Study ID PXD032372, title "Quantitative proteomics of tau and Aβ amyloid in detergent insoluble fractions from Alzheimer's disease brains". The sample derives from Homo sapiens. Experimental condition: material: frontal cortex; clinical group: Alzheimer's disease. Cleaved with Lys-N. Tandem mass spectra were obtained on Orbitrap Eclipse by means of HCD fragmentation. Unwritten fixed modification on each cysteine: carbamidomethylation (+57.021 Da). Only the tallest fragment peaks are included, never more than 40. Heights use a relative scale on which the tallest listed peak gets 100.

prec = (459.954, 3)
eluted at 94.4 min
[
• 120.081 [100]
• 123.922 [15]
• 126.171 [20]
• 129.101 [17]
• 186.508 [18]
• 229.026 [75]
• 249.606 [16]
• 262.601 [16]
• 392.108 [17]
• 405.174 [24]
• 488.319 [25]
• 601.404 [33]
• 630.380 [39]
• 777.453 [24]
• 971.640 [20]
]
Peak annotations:
- y6, 630.380
- y7, 777.453
- b4, 488.319
- b5, 601.404
- y1-H2O, 129.101
- internal FGAE, 405.174
- imm. F, 120.081
Interpretation: KLFVLFGAEILK (fairly confident)
PTMs: none; Elemental formula: C69H112N14O15; Share of listed intensity explained: 57%; Backbone bonds with an ion: 3 of 11; Source protein: Transaldolase (TALDO1, P37837); Protein positions: 86-97; Taxon: Homo sapiens; Residues whose order the peaks leave open: K1-V4, G7-K12